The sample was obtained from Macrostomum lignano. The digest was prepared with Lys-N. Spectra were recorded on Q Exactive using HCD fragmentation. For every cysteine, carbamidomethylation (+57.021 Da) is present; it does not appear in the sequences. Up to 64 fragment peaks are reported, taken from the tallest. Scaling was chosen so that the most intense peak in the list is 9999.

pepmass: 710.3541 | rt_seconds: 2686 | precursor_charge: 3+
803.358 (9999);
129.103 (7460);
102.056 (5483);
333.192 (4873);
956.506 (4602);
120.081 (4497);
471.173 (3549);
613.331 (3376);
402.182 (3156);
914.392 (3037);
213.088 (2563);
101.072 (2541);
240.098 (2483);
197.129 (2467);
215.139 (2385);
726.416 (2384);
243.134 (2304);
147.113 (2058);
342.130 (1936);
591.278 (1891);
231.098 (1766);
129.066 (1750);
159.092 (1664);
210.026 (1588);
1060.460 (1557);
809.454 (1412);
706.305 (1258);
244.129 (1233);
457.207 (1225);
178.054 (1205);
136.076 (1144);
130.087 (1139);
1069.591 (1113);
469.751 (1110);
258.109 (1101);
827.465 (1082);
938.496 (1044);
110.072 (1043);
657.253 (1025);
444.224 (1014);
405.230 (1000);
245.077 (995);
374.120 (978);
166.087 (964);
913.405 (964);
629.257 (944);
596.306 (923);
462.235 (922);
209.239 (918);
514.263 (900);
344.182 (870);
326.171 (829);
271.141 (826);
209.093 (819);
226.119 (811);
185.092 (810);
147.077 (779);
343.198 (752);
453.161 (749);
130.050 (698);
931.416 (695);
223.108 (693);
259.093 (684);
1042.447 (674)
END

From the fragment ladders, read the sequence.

The precursor ion at m/z 710.3541 carries charge 3+, so its neutral mass is 2128.040 Da.

Here is the y series, read from the C-terminus and starting from water plus a proton (19.018):
y1 147.113: +128.095 = K
y2 333.192: +186.079 = W
y3 462.235: +129.043 = E
y4 591.278: +129.043 = E
y5 706.305: +115.027 = D
y6 803.358: +97.053 = P
y7 931.416: +128.058 = Q
y8 1060.460: +129.044 = E
Subtracting the last y ion from MH+: 1068.59 = residues left unassigned

For the b series, read from the N-terminus and start from a proton (1.007):
b2 244.129: +243.122 = maybe D + K, or R + S; order not shown
b3 343.198: +99.069 = V
b5 514.263: +171.065 = maybe G + N; order not shown
b6 613.331: +99.068 = V
b7 726.416: +113.085 = L/I
b8 827.465: +101.049 = T
b9 956.506: +129.041 = E
b10 1069.591: +113.085 = L/I

So far the sequence reads <243.122>V<171.065>VLTELEQPDEEWK, with masses in place of the unread parts. L = Leu or Ile.

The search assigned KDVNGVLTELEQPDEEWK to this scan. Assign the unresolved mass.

243.122: KD, 243.122 by calculation
171.065: NG, 171.064 by calculation
Whole peptide: calculated 2128.032 Da, measured 2128.040.

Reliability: secure, 99%
Ions assigned: 147.113 y1; 333.192 y2; 462.235 y3; 591.278 y4; 706.305 y5; 803.358 y6; 402.182 y6²⁺; 931.416 y7; 1060.460 y8; 244.129 b2; 343.198 b3; 514.263 b5; 613.331 b6; 726.416 b7; 827.465 b8; 956.506 b9; 1069.591 b10; 129.103 y1-H2O; 130.087 y1-NH3; 444.224 y3-H2O; 223.108 y3-NH3²⁺; 913.405 y7-H2O; 914.392 y7-NH3; 457.207 y7-H2O²⁺; 1042.447 y8-H2O; 226.119 b2-H2O; 326.171 b3-NH3; 596.306 b6-NH3; 809.454 b8-H2O; 405.230 b8-H2O²⁺; 938.496 b9-H2O; 469.751 b9-H2O²⁺; 185.092 PD-CO internal; 197.129 LT-H2O internal; 213.088 PD internal; 215.139 LT internal; 231.098 TE internal; 240.098 EQ-H2O internal; 243.134 EL internal; 245.077 DE internal; 258.109 EQ internal; 259.093 EE internal; 271.141 VNG internal; 342.130 PDE internal; 344.182 LTE internal; 374.120 DEE internal; 471.173 PDEE internal; 657.253 PDEEW internal; 101.072 immonium Q; 102.056 immonium E; 159.092 immonium W